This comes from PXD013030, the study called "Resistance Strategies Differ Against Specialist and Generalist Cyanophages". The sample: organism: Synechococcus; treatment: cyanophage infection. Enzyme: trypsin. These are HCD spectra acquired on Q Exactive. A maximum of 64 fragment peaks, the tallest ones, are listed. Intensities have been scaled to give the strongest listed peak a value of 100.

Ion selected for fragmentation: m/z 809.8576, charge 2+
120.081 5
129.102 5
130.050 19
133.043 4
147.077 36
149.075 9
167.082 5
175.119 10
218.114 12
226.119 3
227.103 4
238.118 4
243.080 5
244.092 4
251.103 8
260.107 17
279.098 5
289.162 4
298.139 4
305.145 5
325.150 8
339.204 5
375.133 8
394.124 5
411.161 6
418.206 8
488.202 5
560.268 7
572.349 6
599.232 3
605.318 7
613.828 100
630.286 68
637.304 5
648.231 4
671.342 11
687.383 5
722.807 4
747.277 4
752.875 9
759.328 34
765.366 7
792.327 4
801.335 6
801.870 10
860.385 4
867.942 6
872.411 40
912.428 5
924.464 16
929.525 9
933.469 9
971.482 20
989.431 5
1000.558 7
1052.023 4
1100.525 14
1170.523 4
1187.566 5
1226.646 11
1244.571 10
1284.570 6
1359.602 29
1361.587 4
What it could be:
1. MQDGSEVLEPDENR: almost certain, 99%
Modified residues: none; Molecular formula: C64H103N19O28S; Precursor error: +4.1 ppm; Cleavages seen: 11 of 13; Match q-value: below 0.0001; Measured neutral mass: 1617.701 Da; Order not shown by the fragments: M1-Q2, P10-D11
Peak identities: 175.119 y(1), 289.162 y(2), 418.206 y(3), 630.286 y(5), 759.328 y(6), 872.411 y(7), 971.482 y(8), 1100.525 y(9), 1187.566 y(10), 1244.571 y(11), 1359.602 y(12), 260.107 b(2), 375.133 b(3), 648.231 b(6), 860.385 b(8), 989.431 b(9), 1170.523 y(10)-NH3, 243.080 b(2)-NH3, 801.335 precursor-NH3^2, 227.103 EP internal, 244.092 QD internal